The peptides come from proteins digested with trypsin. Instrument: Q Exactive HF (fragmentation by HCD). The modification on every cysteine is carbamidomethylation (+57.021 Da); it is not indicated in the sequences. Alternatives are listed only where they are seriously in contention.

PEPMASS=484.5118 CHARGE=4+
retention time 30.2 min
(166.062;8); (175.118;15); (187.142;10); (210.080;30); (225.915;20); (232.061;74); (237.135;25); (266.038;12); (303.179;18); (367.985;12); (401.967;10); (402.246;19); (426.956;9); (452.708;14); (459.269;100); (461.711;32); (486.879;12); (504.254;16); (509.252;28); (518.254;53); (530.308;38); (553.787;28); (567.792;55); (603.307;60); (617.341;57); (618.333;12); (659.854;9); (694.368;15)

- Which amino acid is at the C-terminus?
  R = arginine.

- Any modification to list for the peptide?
  The answer is no.

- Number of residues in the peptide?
  18 residues.

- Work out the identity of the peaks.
  y1 +R at 175.118; y2 +Q at 303.179; y3 +V at 402.246; y4 +G at 459.269; y5 +A at 530.308; y6 +S at 617.341; b2 +VH at 237.135; b8²⁺ at 461.711; b9²⁺ +L at 518.254; b10²⁺ +V at 567.792; b11²⁺ +A at 603.307; b12²⁺ +L at 659.854; b8-H2O²⁺ at 452.708; b9-H2O²⁺ at 509.252; b13-H2O²⁺ at 694.368

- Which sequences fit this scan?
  {"VHQGFEHSLVALSAGVQR": "very strong"}

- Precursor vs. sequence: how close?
  The computed m/z is 484.5103; the error is therefore +3.0 ppm.

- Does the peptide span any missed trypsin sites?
  Missed cleavages: none.

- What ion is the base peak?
  Ion: y4. m/z: 459.269. Corresponds to the last 4 residues (GVQR), charge 1+.